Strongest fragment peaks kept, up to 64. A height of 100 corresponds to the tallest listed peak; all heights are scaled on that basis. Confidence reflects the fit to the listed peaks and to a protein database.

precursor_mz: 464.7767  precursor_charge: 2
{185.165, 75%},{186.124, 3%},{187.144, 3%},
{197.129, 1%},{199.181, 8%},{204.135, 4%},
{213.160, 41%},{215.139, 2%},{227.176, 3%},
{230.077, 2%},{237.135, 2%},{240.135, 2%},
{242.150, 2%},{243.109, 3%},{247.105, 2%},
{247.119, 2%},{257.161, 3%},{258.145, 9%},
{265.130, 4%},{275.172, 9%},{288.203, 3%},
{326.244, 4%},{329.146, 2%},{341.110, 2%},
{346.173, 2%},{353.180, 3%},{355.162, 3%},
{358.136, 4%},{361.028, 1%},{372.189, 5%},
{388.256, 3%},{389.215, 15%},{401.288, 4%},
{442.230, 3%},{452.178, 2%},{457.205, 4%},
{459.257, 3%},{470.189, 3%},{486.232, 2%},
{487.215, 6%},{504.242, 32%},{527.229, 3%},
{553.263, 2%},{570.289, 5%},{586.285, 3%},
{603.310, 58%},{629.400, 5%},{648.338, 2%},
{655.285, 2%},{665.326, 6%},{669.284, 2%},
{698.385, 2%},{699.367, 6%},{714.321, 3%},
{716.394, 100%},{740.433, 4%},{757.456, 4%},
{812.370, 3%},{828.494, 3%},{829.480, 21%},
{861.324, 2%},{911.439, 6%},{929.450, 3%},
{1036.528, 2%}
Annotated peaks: y2 +QK at 275.172 | y3 +N at 389.215 | y4 +D at 504.242 | y5 +V at 603.310 | y6 +I at 716.394 | y7 +L at 829.480 | b2 +VL at 213.160 | b3 +I at 326.244 | y2-H2O at 257.161 | y2-NH3 at 258.145 | y3-NH3 at 372.189 | y4-H2O at 486.232 | y4-NH3 at 487.215 | y5-NH3 at 586.285 | y6-H2O at 698.385 | y6-NH3 at 699.367 | a2 at 185.165 | int(LI-CO) at 199.181 | int(LI) at 227.176 | int(DN) at 230.077 | int(NQ) at 243.109 | int(VDN) at 329.146 | int(DNQ) at 358.136 | int(IVDN) at 442.230 | int(VDNQ) at 457.205
ID: VLIVDNQK 0.99
Modifications: none
Calculated mass: 927.5389 Da
Precursor mass error: -0.1 ppm
Intensity explained: 79%
Backbone bonds with an ion: 6 of 7
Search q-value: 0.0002
Taxon: Saccharomyces cerevisiae

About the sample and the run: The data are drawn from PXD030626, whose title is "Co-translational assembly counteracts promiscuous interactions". Source species: Saccharomyces cerevisiae. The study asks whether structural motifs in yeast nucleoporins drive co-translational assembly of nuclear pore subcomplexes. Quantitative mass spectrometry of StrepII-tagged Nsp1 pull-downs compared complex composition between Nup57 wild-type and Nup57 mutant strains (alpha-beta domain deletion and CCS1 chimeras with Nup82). Recorded for this sample: material: affinity pull-down eluate. Enzyme used for proteolysis: trypsin. Measured on Orbitrap Fusion Lumos. The software merged each recognised isotope cluster into one peak at charge 1.